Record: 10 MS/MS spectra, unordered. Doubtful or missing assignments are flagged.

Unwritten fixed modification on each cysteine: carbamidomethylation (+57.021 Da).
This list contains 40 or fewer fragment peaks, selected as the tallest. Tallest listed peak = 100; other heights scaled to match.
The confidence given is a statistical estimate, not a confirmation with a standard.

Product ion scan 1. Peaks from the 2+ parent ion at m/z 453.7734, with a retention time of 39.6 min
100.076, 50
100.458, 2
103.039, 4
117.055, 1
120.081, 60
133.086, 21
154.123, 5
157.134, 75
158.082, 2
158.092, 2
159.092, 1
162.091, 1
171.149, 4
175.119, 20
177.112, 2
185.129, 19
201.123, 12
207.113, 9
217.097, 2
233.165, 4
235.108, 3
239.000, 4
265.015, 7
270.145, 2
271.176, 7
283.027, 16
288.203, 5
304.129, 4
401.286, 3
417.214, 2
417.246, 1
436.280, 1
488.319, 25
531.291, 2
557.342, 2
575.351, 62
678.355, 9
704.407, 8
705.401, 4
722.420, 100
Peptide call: ALFSSLLR (99%)
Elemental formula: C42H71N11O11; Calculated monoisotopic mass: 905.5335 Da; Backbone bonds with an ion: 6 of 7; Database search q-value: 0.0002; Stretches of unproven order: A1-L2
What each peak is:
175.12: y(1)
288.20: y(2)
401.29: y(3)
488.32: y(4)
575.35: y(5)
722.42: y(6)
185.13: b(2)
158.09: y(1)-NH3
271.18: y(2)-NH3
557.34: y(5)-H2O
704.41: y(6)-H2O
157.13: a(2)
201.12: internal SL
207.11: internal FS-CO
217.10: internal FS-H2O
235.11: internal FS
120.08: immonium F

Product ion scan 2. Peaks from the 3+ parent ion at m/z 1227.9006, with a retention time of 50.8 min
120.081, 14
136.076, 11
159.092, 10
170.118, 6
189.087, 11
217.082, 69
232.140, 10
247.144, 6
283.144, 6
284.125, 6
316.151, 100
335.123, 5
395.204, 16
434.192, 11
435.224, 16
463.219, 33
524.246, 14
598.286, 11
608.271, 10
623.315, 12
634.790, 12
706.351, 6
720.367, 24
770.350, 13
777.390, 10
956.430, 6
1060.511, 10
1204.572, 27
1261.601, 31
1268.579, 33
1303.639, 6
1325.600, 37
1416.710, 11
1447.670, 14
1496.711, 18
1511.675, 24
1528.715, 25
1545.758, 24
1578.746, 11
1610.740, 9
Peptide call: SEVFYPGETVVHGPGEATALEWGPNTWM[Oxidation]VEYGR (90%)
Elemental formula: C167H237N41O52S; Calculated monoisotopic mass: 3680.6882 Da; Backbone bonds with an ion: 13 of 32; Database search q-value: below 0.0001; Stretches of unproven order: S1-E2, P6-E21, P24-T26, G32-R33
What each peak is:
232.14: y(2)
395.20: y(3)
524.25: y(4)
623.32: y(5)
770.35: y(6)
956.43: y(7)
1268.58: y(10)
634.79: y(10)++
1325.60: y(11)
1511.68: y(12)
1528.72: y(28)++
217.08: b(2)
316.15: b(3)
463.22: b(4)
706.35: y(6)-CH4SO
1204.57: y(10)-CH4SO
1261.60: y(11)-CH4SO
1496.71: y(28)-CH4SO++
608.27: b(5)-H2O
1447.67: b(27)-H2O++
189.09: a(2)
435.22: a(4)
247.14: internal VF
284.13: internal PGE
120.08: immonium F
136.08: immonium Y
159.09: immonium W

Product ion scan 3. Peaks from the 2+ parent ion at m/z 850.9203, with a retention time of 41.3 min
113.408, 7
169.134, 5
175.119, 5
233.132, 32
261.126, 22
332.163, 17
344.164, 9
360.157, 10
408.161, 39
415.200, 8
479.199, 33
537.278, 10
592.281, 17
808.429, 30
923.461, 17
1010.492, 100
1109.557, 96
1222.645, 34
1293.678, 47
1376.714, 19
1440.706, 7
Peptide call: M[Oxidation]LM[Oxidation]ALVSDSALFNTR (99%)
Elemental formula: C72H121N19O24S2; Calculated monoisotopic mass: 1699.8273 Da; Backbone bonds with an ion: 9 of 14; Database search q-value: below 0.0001; Stretches of unproven order: M1-L2, S9-L11, F12-T14
What each peak is:
175.12: y(1)
537.28: y(4)
808.43: y(7)
923.46: y(8)
1010.49: y(9)
1109.56: y(10)
1222.65: y(11)
1293.68: y(12)
1440.71: y(13)
261.13: b(2)
408.16: b(3)
479.20: b(4)
592.28: b(5)
1376.71: y(13)-CH4SO
344.16: b(3)-CH4SO
415.20: b(4)-CH4SO
233.13: a(2)
332.16: internal LM[Oxidation]A

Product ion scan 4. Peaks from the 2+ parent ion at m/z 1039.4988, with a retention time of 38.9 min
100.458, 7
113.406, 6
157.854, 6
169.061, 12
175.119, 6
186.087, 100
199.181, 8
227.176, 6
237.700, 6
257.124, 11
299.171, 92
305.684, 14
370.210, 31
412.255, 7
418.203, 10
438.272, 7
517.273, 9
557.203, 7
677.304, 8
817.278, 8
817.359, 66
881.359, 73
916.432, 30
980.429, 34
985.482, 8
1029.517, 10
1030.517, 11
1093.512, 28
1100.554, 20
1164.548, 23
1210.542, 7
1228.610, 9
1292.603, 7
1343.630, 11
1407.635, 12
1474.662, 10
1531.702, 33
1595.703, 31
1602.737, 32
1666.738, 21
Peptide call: GQLIAGMDQALVGM[Oxidation]CVNER (99%)
Elemental formula: C84H144N26O29S3; Calculated monoisotopic mass: 2076.9755 Da; Backbone bonds with an ion: 14 of 18; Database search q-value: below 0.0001; Stretches of unproven order: G1-Q2, G6-M7, G13-M14, N17-E18
What each peak is:
175.12: y(1)
418.20: y(3)
517.27: y(4)
677.30: y(5)
881.36: y(7)
980.43: y(8)
1093.51: y(9)
1164.55: y(10)
1292.60: y(11)
1407.64: y(12)
1595.70: y(14)
1666.74: y(15)
186.09: b(2)
299.17: b(3)
412.26: b(4)
985.48: b(10)
817.36: y(7)-CH4SO
916.43: y(8)-CH4SO
1029.52: y(9)-CH4SO
1100.55: y(10)-CH4SO
1228.61: y(11)-CH4SO
1343.63: y(12)-CH4SO
1531.70: y(14)-CH4SO
1602.74: y(15)-CH4SO
169.06: b(2)-NH3
199.18: internal LI-CO
227.18: internal LI
1030.52: y(9)-CH4SO 13C

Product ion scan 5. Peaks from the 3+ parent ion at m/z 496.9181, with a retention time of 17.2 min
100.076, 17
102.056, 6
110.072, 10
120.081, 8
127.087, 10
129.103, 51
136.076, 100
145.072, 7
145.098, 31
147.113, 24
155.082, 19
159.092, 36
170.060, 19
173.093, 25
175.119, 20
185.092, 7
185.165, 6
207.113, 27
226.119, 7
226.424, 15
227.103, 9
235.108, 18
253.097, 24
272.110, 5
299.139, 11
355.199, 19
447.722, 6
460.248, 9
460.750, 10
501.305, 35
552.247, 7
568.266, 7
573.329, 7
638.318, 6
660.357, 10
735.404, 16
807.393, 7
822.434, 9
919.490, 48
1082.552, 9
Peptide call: ATAYYPSSFPEKK (99%)
Elemental formula: C70H101N15O21; Calculated monoisotopic mass: 1487.7296 Da; Backbone bonds with an ion: 7 of 12; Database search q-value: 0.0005; Stretches of unproven order: A1-T2, A3-Y4, S8-F9, P10-K12
What each peak is:
147.11: y(1)
501.31: y(4)
735.40: y(6)
822.43: y(7)
919.49: y(8)
460.25: y(8)++
1082.55: y(9)
173.09: b(2)
129.10: y(1)-H2O
155.08: b(2)-H2O
226.12: b(3)-H2O
552.25: b(5)-H2O
145.10: a(2)
185.09: internal PS
207.11: internal AY-CO
227.10: internal PE
235.11: internal AY
355.20: internal PEK
102.06: immonium E
120.08: immonium F
136.08: immonium Y
460.75: y(8)++ 13C

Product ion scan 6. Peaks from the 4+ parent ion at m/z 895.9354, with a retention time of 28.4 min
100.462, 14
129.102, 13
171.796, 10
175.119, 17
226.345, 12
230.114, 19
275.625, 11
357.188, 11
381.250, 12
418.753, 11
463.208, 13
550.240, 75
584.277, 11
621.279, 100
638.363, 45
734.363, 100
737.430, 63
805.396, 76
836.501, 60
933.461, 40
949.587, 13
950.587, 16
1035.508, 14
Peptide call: KNNPAIVVIGNNGQINYDHQNDGATQALASCQR (90%)
Elemental formula: C148H238N50O52S; Calculated monoisotopic mass: 3579.7237 Da; Backbone bonds with an ion: 12 of 32; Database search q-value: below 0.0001; Stretches of unproven order: K1-N3, P4-I6, G10-T25, C31-Q32
What each peak is:
175.12: y(1)
463.21: y(3)
550.24: y(4)
275.63: y(4)++
621.28: y(5)
734.36: y(6)
805.40: y(7)
933.46: y(8)
357.19: b(3)
638.36: b(6)
737.43: b(7)
836.50: b(8)
418.75: b(8)++
949.59: b(9)
230.11: internal TQ
381.25: internal PAIV

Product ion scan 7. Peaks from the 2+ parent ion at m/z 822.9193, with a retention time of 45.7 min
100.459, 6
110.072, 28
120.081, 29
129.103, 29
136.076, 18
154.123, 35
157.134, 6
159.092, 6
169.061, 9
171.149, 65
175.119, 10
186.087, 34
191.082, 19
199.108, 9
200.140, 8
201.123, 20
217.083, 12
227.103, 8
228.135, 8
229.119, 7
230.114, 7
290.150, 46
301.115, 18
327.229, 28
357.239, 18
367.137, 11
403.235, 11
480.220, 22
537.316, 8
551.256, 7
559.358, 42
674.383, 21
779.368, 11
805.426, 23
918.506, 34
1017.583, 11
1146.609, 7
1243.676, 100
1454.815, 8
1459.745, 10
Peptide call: GQDTPEVLMDIGLTR (99%)
Elemental formula: C69H117N19O25S; Calculated monoisotopic mass: 1643.8189 Da; Backbone bonds with an ion: 10 of 14; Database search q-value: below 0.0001; Stretches of unproven order: G1-Q2, I11-T14
What each peak is:
175.12: y(1)
559.36: y(5)
674.38: y(6)
805.43: y(7)
918.51: y(8)
1017.58: y(9)
1146.61: y(10)
1243.68: y(11)
1459.75: y(13)
186.09: b(2)
301.12: b(3)
169.06: b(2)-NH3

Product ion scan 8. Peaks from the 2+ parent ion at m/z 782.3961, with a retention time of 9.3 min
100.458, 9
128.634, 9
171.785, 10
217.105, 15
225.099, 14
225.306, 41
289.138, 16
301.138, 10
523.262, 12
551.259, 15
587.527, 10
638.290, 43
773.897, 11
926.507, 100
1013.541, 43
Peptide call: VGGAEHSPASQPSLAR (60%)
What each peak is:
926.51: y(9)
1013.54: y(10)
551.26: b(6)
638.29: b(7)
523.26: a(6)
773.90: precursor-NH3++
225.10: internal HS

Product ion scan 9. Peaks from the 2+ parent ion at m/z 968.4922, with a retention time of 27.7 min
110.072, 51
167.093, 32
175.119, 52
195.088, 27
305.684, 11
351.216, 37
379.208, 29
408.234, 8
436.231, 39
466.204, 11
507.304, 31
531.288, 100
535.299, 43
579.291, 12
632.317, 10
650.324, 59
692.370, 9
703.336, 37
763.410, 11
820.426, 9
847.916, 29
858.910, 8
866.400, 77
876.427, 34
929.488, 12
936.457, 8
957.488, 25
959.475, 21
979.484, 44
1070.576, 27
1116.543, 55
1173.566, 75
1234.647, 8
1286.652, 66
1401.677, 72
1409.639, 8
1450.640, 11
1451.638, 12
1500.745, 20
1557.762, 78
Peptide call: ALGHGVDLGHIYGDNLER (90%)
Elemental formula: C84H130N26O27; Calculated monoisotopic mass: 1934.9599 Da; Backbone bonds with an ion: 13 of 17; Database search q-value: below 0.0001; Stretches of unproven order: A1-L2, G13-D14, N15-E17
What each peak is:
175.12: y(1)
531.29: y(4)
703.34: y(6)
866.40: y(7)
979.48: y(8)
1116.54: y(9)
1173.57: y(10)
1286.65: y(11)
1401.68: y(12)
1500.75: y(13)
1557.76: y(14)
847.92: y(15)++
876.43: y(16)++
379.21: b(4)
436.23: b(5)
535.30: b(6)
650.32: b(7)
763.41: b(8)
820.43: b(9)
957.49: b(10)
1070.58: b(11)
632.32: b(7)-H2O
351.22: a(4)
408.23: a(5)
507.30: a(6)
959.48: precursor-H2O++
167.09: internal GH-CO
195.09: internal GH
110.07: immonium H

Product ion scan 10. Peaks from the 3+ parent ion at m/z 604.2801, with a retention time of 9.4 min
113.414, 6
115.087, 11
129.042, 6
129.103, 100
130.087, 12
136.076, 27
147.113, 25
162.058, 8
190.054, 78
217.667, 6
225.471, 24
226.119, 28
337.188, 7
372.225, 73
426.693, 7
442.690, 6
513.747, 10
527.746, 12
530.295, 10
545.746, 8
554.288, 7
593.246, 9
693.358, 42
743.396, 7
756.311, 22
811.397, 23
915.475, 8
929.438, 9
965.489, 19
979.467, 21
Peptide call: [Acetyl]-M[Oxidation]EDDRKDAVYGTPQK (90%)
Elemental formula: C75H119N21O29S; Calculated monoisotopic mass: 1809.8203 Da; Backbone bonds with an ion: 5 of 14; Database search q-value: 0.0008; Stretches of unproven order: E2-V9, G11-T12, P13-Q14
What each peak is:
147.11: y(1)
372.23: y(3)
530.30: y(5)
693.36: y(6)
811.40: y(14)++
190.05: b(1)
129.10: y(1)-H2O
130.09: y(1)-NH3
162.06: a(1)
226.12: internal PQ
136.08: immonium Y

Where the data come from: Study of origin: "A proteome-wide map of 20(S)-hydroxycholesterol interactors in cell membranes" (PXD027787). Source organism: Mus musculus. Sample details: strain: NIH3T3; material: cell lysate; extract: biotinylated 20(S)-hydroxycholesterol probe pulldown. The protease used was trypsin. MS/MS fragmentation: HCD.